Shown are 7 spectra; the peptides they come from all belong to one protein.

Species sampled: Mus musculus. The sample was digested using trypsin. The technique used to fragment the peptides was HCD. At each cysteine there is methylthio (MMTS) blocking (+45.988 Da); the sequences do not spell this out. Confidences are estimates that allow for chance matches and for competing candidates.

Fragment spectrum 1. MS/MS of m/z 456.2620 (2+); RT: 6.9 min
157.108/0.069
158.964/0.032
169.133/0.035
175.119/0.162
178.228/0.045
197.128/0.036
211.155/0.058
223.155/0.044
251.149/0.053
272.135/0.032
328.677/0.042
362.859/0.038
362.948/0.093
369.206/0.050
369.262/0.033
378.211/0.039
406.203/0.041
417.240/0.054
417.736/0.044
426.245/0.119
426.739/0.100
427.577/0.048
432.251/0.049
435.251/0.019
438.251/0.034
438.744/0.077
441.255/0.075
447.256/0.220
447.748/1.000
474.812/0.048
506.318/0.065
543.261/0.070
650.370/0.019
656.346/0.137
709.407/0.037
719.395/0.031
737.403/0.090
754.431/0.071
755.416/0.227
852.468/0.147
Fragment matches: y1-H2O at 157.108 | y1 at 175.119 | internal LH-CO at 223.155 | internal LH at 251.149 | y5(2+) at 272.135 | y6(2+) at 328.677 | b7(2+) at 369.206 | b3 at 369.262 | y7(2+) at 378.211 | y4 at 406.203 | precursor-H2O(2+) at 447.256 | precursor-NH3(2+) at 447.748 | b4 at 506.318 | y5 at 543.261 | b6 at 650.370 | y6 at 656.346 | a7 at 709.407 | b7-H2O at 719.395 | b7 at 737.403 | y7 at 755.416
Ranked matches:
- RVLHSGSR (confident)

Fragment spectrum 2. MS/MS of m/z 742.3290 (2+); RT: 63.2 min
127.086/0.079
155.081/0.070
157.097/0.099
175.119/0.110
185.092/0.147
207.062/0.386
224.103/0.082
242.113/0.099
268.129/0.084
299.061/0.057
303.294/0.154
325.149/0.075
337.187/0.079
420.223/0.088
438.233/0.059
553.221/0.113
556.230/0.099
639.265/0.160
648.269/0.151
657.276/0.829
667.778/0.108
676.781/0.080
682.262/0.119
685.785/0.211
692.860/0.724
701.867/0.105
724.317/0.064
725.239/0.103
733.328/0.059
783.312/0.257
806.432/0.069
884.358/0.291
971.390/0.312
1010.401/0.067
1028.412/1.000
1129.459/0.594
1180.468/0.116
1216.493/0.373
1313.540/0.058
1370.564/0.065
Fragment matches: internal GP-CO at 127.086 | internal GP at 155.081 | internal PS-CO at 157.097 | y1 at 175.119 | internal PS at 185.092 | internal GPS-H2O at 224.103 | internal GPS at 242.113 | b4-H2O at 337.187 | b5-H2O at 438.233 | y4 at 553.221 | y10-H2O(2+) at 556.230 | y12-H2O(2+) at 648.269 | y12(2+) at 657.276 | y13-H2O(2+) at 676.781 | y5 at 682.262 | y13(2+) at 685.785 | precursor-H2O(2+) at 733.328 | y6 at 783.312 | y7 at 884.358 | y8 at 971.390 | y9-H2O at 1010.401 | y9 at 1028.412 | y10 at 1129.459 | y11 at 1216.493 | y12 at 1313.540 | y13 at 1370.564
Ranked matches:
- LGPSTGSTTETQCR (confident)

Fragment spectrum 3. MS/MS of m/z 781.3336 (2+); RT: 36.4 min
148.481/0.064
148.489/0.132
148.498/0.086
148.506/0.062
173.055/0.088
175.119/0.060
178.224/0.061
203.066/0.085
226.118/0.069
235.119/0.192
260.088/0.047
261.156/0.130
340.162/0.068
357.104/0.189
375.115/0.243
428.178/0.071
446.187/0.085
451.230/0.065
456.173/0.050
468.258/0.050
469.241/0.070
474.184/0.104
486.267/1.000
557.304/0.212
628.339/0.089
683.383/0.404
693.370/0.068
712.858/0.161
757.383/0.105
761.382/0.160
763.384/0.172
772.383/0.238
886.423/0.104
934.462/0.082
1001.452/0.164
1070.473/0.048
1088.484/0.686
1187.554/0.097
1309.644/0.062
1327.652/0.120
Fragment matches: b2 at 173.055 | internal DS at 203.066 | internal PQ at 226.118 | b3 at 260.088 | y2 at 261.156 | internal PQN at 340.162 | b4-H2O at 357.104 | b4 at 375.115 | a5 at 446.187 | b5-H2O at 456.173 | y4-H2O at 468.258 | y4-NH3 at 469.241 | b5 at 474.184 | y4 at 486.267 | y5 at 557.304 | y6 at 628.339 | y7 at 757.383 | y8 at 886.423 | y9 at 1001.452 | y10-H2O at 1070.473 | y10 at 1088.484 | y11 at 1187.554
Ranked matches:
- GDSDVSDEEAAPQNK (confident)

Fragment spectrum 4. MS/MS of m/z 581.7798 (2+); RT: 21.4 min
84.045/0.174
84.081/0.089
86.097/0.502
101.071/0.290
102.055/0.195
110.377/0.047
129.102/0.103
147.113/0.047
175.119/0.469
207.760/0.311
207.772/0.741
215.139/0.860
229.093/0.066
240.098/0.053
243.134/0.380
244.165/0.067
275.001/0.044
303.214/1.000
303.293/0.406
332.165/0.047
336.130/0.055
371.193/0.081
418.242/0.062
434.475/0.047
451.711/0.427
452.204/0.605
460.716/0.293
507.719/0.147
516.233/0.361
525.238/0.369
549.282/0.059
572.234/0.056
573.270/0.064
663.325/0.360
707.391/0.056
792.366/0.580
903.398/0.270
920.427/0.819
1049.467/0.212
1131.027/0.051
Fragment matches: immonium E-H2O at 84.045 | immonium K-NH3 at 84.081 | immonium L/I at 86.097 | immonium Q at 101.071 | immonium E at 102.055 | y1 at 175.119 | a2 at 215.139 | b2 at 243.134 | y2 at 303.214 | y5(2+) at 332.165 | b3 at 371.193 | y3 at 418.242 | y7-H2O(2+) at 451.711 | y7-NH3(2+) at 452.204 | y7(2+) at 460.716 | y8-H2O(2+) at 516.233 | y8(2+) at 525.238 | y4 at 549.282 | precursor-NH3(2+) at 573.270 | y5 at 663.325 | y6 at 792.366 | y7-NH3 at 903.398 | y7 at 920.427 | y8 at 1049.467
Ranked matches:
- LEQENMDKR (confident)

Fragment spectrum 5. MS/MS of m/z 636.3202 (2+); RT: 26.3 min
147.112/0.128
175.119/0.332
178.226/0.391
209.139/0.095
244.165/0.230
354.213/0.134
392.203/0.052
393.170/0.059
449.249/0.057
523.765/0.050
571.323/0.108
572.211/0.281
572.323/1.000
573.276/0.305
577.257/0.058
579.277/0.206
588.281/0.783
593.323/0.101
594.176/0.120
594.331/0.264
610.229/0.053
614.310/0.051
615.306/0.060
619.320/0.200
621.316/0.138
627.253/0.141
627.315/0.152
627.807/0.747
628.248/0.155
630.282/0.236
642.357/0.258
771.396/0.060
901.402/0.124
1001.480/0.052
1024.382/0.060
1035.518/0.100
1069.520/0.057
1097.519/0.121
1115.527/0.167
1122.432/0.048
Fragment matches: y1 at 175.119 | y3-NH3 at 354.213 | precursor-H2O(2+) at 627.315 | precursor-NH3(2+) at 627.807 | b5 at 630.282 | y6 at 642.357 | y7 at 771.396 | b8 at 901.402 | y9 at 1001.480 | a10 at 1069.520 | b10 at 1097.519 | y10 at 1115.527
Ranked matches:
- RNTEEPSSPVR (confident)

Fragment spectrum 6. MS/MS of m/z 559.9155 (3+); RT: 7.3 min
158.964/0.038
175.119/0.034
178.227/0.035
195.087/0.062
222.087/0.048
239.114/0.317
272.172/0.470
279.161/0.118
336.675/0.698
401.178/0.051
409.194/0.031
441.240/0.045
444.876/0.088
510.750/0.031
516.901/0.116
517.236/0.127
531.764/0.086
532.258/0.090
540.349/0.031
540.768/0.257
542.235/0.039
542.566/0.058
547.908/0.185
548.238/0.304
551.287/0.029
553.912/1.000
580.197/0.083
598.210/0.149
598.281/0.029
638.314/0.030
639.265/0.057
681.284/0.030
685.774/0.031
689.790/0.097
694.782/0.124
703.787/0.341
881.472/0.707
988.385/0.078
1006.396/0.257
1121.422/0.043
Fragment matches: y1 at 175.119 | y2 at 272.172 | y4(2+) at 279.161 | y5(2+) at 336.675 | internal DRE at 401.178 | internal DHR at 409.194 | y10(3+) at 444.876 | y12(3+) at 516.901 | y12(3+) M+1 at 517.236 | y8-H2O(2+) at 531.764 | y8-NH3(2+) at 532.258 | y8(2+) at 540.768 | precursor-H2O(3+) at 553.912 | b5-H2O at 580.197 | b5 at 598.210 | y9(2+) at 598.281 | b10(2+) at 639.265 | b11-H2O(2+) at 694.782 | b11(2+) at 703.787 | b8-H2O at 988.385 | b8 at 1006.396 | b9 at 1121.422
Ranked matches:
- ESEHDHRDDREPR (confident)

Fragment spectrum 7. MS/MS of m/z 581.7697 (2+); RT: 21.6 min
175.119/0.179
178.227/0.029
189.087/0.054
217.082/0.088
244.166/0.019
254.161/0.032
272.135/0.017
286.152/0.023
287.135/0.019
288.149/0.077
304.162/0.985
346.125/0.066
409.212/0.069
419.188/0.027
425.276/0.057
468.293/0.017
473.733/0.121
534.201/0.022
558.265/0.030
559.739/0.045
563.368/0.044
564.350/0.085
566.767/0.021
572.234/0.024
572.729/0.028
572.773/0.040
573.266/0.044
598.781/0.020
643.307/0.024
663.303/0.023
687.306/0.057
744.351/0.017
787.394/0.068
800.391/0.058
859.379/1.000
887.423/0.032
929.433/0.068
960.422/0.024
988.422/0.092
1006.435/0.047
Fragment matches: y1 at 175.119 | a2 at 189.087 | b2 at 217.082 | internal RD at 272.135 | y2-H2O at 286.152 | y2-NH3 at 287.135 | y4(2+) at 288.149 | y2 at 304.162 | b3 at 346.125 | y6(2+) at 409.212 | y3 at 419.188 | y7(2+) at 473.733 | y4-NH3 at 558.265 | y5-NH3 at 687.306 | b6 at 744.351 | y6-NH3 at 800.391 | b7 at 859.379 | y7-NH3 at 929.433 | a8 at 960.422 | b8 at 988.422
Ranked matches:
- SEELERDER (confident)

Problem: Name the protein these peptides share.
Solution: Zinc finger CCCH domain-containing protein 13 (Zc3h13, E9Q784).